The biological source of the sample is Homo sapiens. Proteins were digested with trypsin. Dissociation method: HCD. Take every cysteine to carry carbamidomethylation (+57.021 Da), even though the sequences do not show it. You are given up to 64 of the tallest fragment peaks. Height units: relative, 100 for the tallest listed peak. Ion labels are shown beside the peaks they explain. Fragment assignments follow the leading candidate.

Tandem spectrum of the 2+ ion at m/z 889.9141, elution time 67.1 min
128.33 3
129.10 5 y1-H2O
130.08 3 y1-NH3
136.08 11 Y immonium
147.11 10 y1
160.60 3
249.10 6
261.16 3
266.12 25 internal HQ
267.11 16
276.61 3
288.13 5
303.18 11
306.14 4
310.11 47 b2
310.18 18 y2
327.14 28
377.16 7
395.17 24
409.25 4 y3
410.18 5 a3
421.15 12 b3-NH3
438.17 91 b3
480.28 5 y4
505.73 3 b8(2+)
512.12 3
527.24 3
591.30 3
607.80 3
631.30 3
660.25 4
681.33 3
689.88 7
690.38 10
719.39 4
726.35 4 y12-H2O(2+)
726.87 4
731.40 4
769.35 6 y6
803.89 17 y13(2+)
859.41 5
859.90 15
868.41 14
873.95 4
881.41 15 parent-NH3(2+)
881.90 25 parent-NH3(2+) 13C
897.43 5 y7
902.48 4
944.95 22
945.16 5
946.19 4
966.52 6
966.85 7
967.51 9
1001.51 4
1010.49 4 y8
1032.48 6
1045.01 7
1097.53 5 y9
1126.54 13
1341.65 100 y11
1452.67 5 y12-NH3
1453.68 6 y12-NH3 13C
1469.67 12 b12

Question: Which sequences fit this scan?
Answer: [Carbamyl]-EHQPFSLQCEAVYK 99%

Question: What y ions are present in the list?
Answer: y1, y2, y3, y4, y6, y7, y8, y9, y11 and y13.

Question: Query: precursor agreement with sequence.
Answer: theoretical_mz=889.9120; error=+2.4 ppm.